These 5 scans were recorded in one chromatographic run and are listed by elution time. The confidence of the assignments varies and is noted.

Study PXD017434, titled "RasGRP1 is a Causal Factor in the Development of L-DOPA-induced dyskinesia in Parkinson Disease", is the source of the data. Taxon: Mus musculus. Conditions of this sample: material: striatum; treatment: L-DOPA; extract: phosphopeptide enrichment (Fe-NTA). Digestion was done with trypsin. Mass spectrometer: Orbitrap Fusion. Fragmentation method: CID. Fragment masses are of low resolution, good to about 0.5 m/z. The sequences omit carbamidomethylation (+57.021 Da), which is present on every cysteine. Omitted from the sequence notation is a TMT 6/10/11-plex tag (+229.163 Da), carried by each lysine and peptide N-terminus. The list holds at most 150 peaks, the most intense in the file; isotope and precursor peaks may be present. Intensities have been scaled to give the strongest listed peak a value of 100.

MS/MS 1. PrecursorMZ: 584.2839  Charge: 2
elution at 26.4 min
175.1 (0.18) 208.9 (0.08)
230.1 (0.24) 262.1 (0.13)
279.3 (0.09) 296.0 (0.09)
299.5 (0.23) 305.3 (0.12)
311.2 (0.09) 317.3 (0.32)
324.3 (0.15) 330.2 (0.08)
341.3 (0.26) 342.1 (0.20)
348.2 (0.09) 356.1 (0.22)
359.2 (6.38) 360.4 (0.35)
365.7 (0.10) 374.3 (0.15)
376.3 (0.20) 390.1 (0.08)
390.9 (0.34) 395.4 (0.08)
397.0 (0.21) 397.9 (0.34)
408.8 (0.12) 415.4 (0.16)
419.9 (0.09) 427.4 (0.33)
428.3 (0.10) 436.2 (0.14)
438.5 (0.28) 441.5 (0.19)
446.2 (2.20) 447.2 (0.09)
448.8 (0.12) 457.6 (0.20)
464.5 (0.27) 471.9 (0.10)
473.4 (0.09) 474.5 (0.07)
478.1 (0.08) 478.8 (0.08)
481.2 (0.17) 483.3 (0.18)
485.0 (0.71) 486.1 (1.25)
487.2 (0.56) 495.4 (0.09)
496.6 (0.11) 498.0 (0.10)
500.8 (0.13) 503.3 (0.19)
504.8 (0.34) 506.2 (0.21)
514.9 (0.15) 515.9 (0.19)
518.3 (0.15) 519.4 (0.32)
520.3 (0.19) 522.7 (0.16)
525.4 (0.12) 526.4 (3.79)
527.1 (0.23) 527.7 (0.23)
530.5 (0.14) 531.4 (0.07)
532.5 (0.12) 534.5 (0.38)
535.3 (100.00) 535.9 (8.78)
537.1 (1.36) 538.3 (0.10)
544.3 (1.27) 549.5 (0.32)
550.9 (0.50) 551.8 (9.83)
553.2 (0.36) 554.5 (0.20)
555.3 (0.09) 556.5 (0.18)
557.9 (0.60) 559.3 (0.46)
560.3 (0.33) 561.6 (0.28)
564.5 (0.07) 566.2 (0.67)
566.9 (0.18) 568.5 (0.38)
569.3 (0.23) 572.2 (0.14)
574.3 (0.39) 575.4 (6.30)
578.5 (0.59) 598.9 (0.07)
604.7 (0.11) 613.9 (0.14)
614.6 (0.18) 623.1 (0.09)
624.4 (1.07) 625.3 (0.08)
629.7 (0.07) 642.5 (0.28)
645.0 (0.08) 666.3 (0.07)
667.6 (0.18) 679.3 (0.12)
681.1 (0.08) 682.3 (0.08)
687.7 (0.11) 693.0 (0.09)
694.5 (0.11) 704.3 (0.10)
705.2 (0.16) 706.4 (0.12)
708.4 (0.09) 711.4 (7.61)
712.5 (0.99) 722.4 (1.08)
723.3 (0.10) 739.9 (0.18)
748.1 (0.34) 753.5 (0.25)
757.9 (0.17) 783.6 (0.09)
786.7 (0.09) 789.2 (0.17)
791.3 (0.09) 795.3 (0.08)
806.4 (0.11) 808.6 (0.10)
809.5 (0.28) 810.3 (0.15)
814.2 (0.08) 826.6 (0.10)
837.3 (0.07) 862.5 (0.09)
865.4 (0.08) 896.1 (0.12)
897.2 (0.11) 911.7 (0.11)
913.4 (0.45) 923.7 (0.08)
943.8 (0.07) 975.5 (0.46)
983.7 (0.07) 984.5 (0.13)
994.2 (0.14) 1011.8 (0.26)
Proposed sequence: SEPVS(ph)PSR
Conf.: leaning
Close rivals: S(ph)EPVSPSR [doubtful]
The doubt is over which residue is modified.
Matched peaks (best match):
535.3,p-H3PO4++
711.4,b5-H3PO4+
359.2,y3+
575.4,p-H2O++
446.2,b2+
712.5,b5-H3PO4+ M+1
447.2,b2+ M+1

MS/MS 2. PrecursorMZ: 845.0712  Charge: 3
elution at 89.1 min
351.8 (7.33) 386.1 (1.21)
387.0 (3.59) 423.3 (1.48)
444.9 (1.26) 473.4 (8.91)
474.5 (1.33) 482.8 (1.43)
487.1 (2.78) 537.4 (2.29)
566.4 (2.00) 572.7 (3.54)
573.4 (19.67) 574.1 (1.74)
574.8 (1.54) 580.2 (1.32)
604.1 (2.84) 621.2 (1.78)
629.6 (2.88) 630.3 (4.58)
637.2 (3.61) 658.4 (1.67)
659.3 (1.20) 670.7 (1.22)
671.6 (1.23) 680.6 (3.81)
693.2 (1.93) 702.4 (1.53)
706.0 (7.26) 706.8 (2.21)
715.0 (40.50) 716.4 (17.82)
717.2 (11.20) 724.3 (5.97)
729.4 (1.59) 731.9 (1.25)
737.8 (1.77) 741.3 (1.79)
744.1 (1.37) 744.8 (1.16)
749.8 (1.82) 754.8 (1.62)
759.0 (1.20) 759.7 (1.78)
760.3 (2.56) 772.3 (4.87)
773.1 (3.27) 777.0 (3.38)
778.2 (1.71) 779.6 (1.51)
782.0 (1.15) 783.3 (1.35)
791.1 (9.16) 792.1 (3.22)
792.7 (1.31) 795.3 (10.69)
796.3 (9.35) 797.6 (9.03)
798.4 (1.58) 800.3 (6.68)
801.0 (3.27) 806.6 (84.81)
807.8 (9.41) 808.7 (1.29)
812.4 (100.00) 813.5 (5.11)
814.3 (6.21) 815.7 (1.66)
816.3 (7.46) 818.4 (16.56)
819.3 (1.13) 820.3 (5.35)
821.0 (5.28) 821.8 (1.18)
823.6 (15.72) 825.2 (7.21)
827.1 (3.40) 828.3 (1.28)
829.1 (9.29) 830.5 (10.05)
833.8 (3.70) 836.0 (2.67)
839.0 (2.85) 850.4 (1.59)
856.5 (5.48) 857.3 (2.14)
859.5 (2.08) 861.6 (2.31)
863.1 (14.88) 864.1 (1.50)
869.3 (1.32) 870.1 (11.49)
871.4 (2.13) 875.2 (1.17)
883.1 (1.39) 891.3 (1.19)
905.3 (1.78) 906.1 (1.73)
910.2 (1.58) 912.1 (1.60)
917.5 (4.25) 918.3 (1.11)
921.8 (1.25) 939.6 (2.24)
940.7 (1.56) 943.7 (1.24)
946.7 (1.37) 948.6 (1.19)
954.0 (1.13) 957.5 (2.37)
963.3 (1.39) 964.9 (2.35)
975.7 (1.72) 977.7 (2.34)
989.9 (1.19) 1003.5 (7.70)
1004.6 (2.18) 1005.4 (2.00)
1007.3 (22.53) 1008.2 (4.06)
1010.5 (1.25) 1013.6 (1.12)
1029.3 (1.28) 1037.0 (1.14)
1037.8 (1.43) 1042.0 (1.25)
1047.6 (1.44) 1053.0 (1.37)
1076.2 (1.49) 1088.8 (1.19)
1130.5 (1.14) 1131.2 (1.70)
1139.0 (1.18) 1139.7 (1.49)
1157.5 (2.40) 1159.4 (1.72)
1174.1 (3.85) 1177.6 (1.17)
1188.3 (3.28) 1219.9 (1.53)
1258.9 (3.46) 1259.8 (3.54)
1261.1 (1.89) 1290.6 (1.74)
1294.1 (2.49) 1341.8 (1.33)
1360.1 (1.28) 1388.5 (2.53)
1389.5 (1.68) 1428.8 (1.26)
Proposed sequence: KDLTGGDLTS(ph)PDASASSCGR
Conf.: confident
Matched intensity: 21%; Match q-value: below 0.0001
Matched peaks:
715.0,b10-H3PO4++
1007.3,y10+
573.4,b7++
870.1,b12++
795.3,y8+
797.6,b3-H2O+
724.3,y7+
856.5,b13-H3PO4++
821.0,b12-H3PO4++
1008.2,y10+ M+1
637.2,y6+
1258.9,b8+
760.3,y16-H3PO4++
1388.5,y13+
566.4,y5+
1389.5,y13+ M+1
798.4,b3-H2O+ M+1

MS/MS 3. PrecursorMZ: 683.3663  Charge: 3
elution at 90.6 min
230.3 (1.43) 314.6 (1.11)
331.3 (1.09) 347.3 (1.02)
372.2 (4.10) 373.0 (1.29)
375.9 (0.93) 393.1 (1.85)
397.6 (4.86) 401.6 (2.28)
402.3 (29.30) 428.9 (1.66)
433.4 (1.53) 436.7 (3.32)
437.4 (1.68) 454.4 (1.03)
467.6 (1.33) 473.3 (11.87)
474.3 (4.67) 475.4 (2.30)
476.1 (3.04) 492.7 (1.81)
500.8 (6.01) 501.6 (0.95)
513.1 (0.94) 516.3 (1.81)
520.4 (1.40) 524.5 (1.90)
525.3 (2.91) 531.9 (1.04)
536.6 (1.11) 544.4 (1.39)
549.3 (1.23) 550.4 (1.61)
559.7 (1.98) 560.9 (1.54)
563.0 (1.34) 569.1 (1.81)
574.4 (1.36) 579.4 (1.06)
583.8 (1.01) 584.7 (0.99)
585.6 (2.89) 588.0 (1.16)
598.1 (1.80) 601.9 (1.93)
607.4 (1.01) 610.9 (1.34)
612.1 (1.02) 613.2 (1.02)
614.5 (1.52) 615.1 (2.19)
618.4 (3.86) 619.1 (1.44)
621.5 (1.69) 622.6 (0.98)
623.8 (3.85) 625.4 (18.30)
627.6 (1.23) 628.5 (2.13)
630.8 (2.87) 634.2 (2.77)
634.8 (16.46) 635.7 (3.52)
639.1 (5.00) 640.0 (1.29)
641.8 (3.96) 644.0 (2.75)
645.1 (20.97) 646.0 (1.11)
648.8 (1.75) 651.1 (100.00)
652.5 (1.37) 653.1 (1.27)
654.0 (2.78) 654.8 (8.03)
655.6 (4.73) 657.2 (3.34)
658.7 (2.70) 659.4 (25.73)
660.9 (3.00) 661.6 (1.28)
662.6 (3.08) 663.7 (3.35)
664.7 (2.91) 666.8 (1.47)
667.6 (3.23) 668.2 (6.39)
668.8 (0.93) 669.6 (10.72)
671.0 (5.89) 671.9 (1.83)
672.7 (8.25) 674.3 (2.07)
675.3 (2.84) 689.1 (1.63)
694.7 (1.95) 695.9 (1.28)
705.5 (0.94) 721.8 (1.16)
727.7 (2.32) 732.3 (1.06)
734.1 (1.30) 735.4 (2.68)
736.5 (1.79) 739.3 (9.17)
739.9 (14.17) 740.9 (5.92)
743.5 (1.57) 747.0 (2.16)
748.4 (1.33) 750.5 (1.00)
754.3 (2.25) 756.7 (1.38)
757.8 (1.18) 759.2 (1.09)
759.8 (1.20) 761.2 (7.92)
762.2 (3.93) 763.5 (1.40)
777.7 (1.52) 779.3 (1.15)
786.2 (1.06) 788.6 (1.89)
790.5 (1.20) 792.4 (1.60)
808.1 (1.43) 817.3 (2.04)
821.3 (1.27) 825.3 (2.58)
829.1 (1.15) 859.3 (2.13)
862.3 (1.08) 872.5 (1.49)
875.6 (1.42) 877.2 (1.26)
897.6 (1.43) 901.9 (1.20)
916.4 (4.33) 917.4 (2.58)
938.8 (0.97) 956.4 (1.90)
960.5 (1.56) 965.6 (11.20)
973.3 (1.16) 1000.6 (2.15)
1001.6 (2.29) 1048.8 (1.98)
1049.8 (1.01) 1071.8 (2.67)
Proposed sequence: RLEDEQPPTLS(ph)PK
Conf.: fairly confident
Matched intensity: 24%
Matched peaks:
651.1,p-H3PO4+++
473.3,y2+
739.3,b11-H3PO4++
500.8,b6++
474.3,y2+ M+1
735.4,y4-H2O+
1000.6,b6+
628.5,b3+

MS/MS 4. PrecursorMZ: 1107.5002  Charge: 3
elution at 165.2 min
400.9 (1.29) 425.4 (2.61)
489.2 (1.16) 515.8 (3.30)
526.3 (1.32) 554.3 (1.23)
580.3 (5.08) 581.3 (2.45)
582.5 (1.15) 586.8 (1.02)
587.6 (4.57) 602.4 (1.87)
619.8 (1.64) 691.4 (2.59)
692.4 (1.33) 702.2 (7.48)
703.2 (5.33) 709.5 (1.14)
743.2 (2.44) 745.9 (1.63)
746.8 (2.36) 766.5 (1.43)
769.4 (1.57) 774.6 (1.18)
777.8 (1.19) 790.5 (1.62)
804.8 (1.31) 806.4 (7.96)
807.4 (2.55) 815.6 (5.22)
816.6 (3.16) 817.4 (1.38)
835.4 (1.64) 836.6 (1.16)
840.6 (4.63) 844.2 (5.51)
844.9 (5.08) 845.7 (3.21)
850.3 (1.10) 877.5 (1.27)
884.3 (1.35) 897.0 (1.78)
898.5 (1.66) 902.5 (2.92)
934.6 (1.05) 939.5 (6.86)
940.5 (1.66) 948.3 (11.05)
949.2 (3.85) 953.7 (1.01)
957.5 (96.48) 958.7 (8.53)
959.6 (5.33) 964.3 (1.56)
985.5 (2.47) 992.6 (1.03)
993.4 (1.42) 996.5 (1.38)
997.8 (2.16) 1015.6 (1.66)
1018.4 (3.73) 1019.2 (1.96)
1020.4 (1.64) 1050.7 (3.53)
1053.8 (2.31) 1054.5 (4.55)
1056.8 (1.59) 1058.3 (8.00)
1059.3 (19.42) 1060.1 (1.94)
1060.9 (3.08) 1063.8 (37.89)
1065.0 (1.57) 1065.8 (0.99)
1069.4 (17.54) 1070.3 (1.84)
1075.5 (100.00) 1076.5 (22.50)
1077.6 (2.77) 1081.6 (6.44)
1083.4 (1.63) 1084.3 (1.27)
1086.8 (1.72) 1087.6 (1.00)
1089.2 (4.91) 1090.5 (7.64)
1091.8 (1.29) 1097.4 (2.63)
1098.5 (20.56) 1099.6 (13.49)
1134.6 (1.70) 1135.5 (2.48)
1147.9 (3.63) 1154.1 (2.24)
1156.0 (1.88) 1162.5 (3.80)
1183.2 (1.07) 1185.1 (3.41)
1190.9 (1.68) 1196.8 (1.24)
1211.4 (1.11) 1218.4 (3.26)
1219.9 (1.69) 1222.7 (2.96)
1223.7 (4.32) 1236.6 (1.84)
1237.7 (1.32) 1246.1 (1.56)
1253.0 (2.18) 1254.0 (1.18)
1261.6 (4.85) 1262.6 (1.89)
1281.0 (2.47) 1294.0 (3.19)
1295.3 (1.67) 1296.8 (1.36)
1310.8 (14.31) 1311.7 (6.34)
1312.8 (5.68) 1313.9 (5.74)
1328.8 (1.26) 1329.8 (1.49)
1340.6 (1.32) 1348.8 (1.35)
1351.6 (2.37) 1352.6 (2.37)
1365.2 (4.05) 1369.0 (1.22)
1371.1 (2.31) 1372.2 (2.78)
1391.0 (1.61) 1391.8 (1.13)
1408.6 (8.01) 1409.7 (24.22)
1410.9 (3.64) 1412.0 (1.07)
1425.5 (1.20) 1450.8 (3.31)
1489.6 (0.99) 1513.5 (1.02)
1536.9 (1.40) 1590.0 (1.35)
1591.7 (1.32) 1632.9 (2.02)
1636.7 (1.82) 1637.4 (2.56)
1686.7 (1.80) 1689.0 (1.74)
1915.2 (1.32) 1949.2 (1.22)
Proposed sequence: ELDDISLT(ph)PDPEPTHEDPNYLMANER
Conf.: leaning
Close rivals: ELDDISLTPDPEPT(ph)HEDPNYLMANER [doubtful]
The doubt is over which residue is modified.
Matched peaks (best match):
1098.5,b8-H3PO4+ or b17-H2O++
948.3,y16-H2O++ or y16-NH3++
1408.6,b10+
1058.3,b17-H3PO4++
1090.5,y9-NH3+
702.2,b4+
815.6,b5+
816.6,b5+ M+1
1222.7,y10+
902.5,b6+
985.5,b15++
1352.6,y11+ M+1
1351.6,y11+

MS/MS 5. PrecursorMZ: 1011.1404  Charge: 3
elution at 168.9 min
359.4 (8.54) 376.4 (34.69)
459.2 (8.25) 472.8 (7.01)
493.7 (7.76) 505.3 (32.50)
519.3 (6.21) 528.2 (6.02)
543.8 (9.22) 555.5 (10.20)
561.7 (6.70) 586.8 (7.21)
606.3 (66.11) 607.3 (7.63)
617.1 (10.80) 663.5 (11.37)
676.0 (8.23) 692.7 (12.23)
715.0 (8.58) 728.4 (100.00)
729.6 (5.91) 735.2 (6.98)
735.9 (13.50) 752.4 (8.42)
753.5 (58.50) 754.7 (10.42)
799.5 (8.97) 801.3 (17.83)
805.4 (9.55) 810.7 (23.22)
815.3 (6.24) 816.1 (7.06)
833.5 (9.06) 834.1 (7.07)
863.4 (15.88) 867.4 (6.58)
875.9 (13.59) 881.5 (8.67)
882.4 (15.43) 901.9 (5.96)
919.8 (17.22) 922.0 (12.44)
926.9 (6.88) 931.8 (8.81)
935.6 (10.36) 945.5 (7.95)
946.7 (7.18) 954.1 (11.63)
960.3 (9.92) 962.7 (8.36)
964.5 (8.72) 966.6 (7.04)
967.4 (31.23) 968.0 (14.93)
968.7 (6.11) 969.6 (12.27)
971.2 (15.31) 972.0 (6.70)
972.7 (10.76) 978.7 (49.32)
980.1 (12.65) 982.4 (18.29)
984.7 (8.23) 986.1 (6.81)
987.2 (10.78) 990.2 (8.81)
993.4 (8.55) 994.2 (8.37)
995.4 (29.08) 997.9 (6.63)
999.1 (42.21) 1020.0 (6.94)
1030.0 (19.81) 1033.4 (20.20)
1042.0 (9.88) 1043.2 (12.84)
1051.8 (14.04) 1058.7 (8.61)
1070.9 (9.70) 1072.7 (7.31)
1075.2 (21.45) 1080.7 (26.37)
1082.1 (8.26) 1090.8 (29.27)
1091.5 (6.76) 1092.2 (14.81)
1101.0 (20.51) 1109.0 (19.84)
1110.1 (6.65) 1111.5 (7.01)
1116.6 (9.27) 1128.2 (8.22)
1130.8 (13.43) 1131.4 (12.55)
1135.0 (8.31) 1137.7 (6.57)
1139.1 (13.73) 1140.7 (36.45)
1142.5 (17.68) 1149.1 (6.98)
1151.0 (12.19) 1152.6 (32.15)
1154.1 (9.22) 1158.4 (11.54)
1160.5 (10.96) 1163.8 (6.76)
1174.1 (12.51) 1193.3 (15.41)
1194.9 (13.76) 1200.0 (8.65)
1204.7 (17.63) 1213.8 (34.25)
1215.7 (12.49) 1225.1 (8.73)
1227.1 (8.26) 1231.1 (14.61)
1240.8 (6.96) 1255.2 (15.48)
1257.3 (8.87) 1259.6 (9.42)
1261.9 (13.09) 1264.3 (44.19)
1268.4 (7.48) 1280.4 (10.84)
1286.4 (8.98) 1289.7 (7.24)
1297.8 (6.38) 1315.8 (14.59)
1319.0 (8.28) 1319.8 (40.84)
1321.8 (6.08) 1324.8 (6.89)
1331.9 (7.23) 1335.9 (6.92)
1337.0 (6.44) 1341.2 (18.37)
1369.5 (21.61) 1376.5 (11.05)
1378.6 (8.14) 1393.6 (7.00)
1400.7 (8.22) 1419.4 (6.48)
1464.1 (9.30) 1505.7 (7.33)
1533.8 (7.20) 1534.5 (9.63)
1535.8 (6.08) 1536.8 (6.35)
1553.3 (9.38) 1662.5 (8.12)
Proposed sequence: EPSGQPEDS(ph)PEAETSTLDVFTEK
Conf.: fairly confident
Matched intensity: 29%; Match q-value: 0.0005
Matched peaks:
728.4,b5+
606.3,y3+
753.5,y4+
978.7,p-H3PO4+++
1264.3,b21++
1319.8,b22-H2O++
376.4,y1+
1213.8,b20++
505.3,y2+
1152.6,y18++
967.4,y6+
1080.7,y7+
882.4,b14++
833.5,b14-H3PO4++
607.3,y3+ M+1
1533.8,b12+